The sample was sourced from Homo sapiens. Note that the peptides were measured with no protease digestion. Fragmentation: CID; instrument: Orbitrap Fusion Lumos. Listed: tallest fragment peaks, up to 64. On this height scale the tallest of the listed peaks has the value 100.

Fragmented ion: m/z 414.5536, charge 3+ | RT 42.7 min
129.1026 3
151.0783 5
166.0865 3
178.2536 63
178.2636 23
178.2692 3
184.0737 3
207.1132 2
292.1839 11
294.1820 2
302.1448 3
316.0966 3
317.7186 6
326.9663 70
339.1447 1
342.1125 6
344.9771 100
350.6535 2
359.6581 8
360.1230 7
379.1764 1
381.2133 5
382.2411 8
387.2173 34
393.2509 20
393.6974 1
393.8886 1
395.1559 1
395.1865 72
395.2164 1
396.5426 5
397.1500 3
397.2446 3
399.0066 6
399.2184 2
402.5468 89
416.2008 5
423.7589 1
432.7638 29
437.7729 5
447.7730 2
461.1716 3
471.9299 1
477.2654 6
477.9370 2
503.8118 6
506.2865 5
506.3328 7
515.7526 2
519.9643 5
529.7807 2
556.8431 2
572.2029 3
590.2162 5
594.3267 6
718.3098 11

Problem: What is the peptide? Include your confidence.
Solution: ETM[Oxidation]TEKLVKF - almost certain

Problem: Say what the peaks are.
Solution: 166.0865 [y1], 294.1820 [y2], 393.2509 [y3], 506.3328 [y4], 317.7186 [y5++], 382.2411 [y6++], 432.7638 [y7++], 506.2865 [y8++], 423.7589 [y7-H2O++], 360.1230 [b3-H2O], 461.1716 [b4-H2O], 590.2162 [b5-H2O], 718.3098 [b6-H2O], 359.6581 [b6-H2O++], 416.2008 [b7-H2O++], 529.7807 [b9-H2O++]

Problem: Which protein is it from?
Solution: TRPM8 channel-associated factor 1 (TCAF1, Q9Y4C2), residues 132 to 141.

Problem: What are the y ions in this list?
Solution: y1, y2, y3, y4, y5, y6, y7 and y8.

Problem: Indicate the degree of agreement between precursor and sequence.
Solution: The calculated value is m/z 414.5531, and the resulting error is +1.3 ppm.